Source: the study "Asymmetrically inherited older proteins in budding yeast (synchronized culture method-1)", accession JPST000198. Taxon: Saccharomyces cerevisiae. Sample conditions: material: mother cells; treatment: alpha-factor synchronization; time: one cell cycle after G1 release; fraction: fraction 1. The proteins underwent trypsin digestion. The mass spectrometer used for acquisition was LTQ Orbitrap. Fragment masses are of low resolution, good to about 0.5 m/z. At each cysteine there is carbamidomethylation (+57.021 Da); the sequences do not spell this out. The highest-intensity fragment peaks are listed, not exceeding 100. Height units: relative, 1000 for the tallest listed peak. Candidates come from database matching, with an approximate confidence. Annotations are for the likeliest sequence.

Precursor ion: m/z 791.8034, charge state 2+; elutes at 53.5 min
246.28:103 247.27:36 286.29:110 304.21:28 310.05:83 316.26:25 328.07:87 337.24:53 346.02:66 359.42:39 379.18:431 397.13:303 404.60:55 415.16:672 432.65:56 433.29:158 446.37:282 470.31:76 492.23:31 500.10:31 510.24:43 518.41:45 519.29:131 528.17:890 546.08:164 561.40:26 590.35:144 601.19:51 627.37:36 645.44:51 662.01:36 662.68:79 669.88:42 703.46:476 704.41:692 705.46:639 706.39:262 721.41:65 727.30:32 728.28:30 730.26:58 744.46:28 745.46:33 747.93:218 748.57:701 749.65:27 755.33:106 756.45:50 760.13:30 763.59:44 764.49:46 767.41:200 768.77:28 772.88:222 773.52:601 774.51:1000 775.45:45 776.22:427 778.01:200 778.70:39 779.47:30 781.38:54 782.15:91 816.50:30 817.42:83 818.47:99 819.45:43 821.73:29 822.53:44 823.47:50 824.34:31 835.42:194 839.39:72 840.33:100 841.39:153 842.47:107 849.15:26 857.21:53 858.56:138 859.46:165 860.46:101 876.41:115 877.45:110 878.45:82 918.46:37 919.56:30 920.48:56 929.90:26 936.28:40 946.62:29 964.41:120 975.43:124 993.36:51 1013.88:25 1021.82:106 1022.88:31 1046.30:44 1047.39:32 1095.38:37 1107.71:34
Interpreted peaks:
519.29  y4
590.35  y5 +A
721.41  y6 +M
835.42  y7 +N
964.41  y8 +E
993.36  b8
817.42  y7-H2O
601.19  b5-H2O
730.26  b6-H2O
975.43  b8-H2O
Proposed peptide: EENDMENMADEQK - 99%
Mods: none
Formula: C60H95N17O29S2
Theoretical neutral mass: 1581.5923 Da
Error: -0.0 ppm
Bonds covered: 5 of 12
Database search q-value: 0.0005
Order not fixed by the main ion series: E1-M5, D10-K13